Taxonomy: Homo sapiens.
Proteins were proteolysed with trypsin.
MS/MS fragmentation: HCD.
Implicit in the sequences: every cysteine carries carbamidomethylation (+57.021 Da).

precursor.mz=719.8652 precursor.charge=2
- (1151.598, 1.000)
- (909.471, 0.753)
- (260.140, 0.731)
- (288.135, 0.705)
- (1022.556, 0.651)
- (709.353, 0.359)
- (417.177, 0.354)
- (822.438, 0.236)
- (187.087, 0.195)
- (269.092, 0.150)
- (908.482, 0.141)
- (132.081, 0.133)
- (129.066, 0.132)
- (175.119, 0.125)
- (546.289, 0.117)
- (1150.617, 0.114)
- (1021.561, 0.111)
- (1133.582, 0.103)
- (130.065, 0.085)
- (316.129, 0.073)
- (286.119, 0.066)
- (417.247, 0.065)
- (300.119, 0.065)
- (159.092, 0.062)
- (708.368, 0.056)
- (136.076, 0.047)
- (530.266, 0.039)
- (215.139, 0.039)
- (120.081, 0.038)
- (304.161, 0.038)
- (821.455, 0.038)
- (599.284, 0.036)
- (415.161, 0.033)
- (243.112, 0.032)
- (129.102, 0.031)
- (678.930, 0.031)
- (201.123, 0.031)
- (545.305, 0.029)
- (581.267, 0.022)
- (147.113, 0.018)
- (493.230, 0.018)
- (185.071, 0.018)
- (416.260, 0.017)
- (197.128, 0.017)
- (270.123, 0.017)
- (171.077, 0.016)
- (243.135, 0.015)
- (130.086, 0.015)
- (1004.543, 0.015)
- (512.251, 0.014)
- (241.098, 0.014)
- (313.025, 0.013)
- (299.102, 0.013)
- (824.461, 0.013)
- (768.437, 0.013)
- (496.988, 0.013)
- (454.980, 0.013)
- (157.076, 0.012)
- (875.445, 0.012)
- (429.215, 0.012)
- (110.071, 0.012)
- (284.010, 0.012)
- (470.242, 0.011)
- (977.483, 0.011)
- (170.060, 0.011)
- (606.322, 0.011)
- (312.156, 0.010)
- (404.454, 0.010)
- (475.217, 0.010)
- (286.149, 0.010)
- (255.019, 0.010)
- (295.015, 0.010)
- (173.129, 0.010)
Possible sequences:
  TWELSLYELQ(+0.98)R (confidence 0.99)
Modifications: deamidation on Q10 | Chemical formula: C66H99N15O21 | Calculated mass: 1437.7140 Da | Precursor error: +1.3 ppm | Bonds covered: 9 of 10 | From protein: E3 ubiquitin-protein ligase RING2 (RNF2, Q99496) | Protein positions: 16-26 | Observed mass: 1437.716 Da | Residues the ladder does not order: T1-W2
What each peak is: 136.076 = Y immonium; 159.092 = W immonium; 173.129 = internal-LS-CO; 175.119 = y1; 201.123 = internal-LS; 215.139 = internal-EL-CO; 243.135 = internal-EL; 260.140 = a2; 270.123 = b2-H2O; 288.135 = b2; 304.161 = y2; 316.129 = internal-WE; 417.177 = b3; 417.247 = y3; 429.215 = internal-WEL; 493.230 = internal-SLYE; 512.251 = b4-H2O; 530.266 = b4; 546.289 = y4; 599.284 = b5-H2O; 709.353 = y5; 822.438 = y6; 909.471 = y7; 1004.543 = y8-H2O; 1022.556 = y8; 1133.582 = y9-H2O; 1151.598 = y9